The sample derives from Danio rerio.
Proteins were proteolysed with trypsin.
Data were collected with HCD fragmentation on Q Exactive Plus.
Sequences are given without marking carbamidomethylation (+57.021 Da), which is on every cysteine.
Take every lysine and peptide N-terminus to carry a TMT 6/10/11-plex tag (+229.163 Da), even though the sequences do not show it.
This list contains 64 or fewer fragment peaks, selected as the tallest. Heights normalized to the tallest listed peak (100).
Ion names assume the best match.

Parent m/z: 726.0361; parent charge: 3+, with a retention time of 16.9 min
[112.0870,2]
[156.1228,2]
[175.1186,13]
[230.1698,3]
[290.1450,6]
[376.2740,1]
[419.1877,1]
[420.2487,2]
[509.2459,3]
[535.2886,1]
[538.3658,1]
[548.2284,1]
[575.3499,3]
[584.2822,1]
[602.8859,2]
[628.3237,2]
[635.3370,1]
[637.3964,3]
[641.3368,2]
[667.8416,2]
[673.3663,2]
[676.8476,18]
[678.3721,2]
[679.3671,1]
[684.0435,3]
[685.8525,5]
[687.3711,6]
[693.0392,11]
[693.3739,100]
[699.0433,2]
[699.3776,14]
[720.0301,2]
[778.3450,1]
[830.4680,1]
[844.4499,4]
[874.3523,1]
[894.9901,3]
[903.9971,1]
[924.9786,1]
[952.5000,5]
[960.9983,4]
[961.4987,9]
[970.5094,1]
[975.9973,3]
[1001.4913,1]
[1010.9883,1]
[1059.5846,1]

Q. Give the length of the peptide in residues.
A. It has 11 residues.

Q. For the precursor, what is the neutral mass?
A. 2175.086 Da; that is (m/z − 1.00728) times 3.

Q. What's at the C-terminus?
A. The residue is arginine (R).

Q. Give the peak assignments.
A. y1 +R 175.1186; y2 +D 290.1450; y3 +E 419.1877; y4 +E 548.2284; b3++ +KMK 538.3658; b4++ +E 602.8859; b10++ 1001.4913; y7-H3PO4 874.3523; b5-H3PO4++ 637.3964; b8-H3PO4++ 830.4680; b9-H3PO4++ 894.9901; b10-H3PO4++ 952.5000; prec-H3PO4+++ 693.3739; prec-H2O+++ 720.0301; R-NH3 immonium 112.0870; intact tag 230.1698

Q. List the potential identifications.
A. KMKES(ph)QEEEDR
Certainty: 99%

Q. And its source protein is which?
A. Calreticulin (calr, F1Q8W8), residues 357 to 367; it is shared, with other genes numbering 1.